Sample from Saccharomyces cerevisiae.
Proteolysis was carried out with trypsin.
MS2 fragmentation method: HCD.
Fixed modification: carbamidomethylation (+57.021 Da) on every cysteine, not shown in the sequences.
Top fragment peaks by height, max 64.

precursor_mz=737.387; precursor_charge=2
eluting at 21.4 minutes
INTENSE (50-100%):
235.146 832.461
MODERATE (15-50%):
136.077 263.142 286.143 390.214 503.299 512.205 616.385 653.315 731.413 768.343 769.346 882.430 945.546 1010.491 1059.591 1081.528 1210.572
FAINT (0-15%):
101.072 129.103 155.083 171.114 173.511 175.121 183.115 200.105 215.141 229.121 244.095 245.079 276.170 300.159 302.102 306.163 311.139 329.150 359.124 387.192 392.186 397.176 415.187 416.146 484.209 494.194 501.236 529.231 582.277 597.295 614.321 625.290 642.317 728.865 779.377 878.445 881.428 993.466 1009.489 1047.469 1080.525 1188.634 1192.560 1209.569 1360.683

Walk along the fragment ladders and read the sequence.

Precursor m/z 737.387, charge 2+, neutral mass 1472.759 Da.

Series: y; read from: C-terminus; start: water plus a proton (19.018):
y1 175.121: +156.103 = R
y2 276.170: +101.049 = T
y3 390.214: +114.044 = N
y4 503.299: +113.085 = L/I
y5 616.385: +113.086 = L/I
y6 731.413: +115.028 = D
y7 832.461: +101.048 = T
y8 945.546: +113.085 = L/I
y9 1059.591: +114.045 = N
y10 1188.634: +129.043 = E
y12 1360.683: +172.049 = a gap that may be D + G (this step gives no order)
From the last y ion to the whole peptide (MH+): 113.08 = L/I

From a start of one proton (1.007), the b ions read from the N-terminal end:
b2 171.114: +170.107 = a gap that may be A + V, or G + L/I (this step gives no order)
b3 286.143: +115.029 = D
b4 415.187: +129.044 = E
b5 529.231: +114.044 = N
b6 642.317: +113.086 = L/I

From b 171.114, y 1360.683 and the neutral mass: 57.02 = G

The matched peptide reads IGDENLTDIINTR and has a calculated mass of 1472.747 Da. The masses do not tell L from I, so that choice is not read from the ladders.

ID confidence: 99%
Fragment annotation:
b2: 171.114
y1: 175.121
int. LT: 215.141
int. DI: 229.121
int. EN: 244.095
int. DE: 245.079
y2: 276.170
b3: 286.143
int. GDE: 302.102
int. DEN: 359.124
a4: 387.192
y3: 390.214
b4-H2O: 397.176
b4: 415.187
int. GDEN: 416.146
a5: 501.236
y4: 503.299
b5-NH3: 512.205
b5: 529.231
a6: 614.321
y5: 616.385
b6-NH3: 625.290
b6: 642.317
y6: 731.413
y7: 832.461
y8: 945.546
y9: 1059.591
y10: 1188.634
y12: 1360.683
Likely interfering peptide: YVEAQLDAFEMR (2+, m/z 736.35): b2 263.142, y2 306.163, b3 392.186, y4 582.277, y5 653.315, y6 768.343, y7 881.428, y8 1009.489, y9 1080.525, y10 1209.569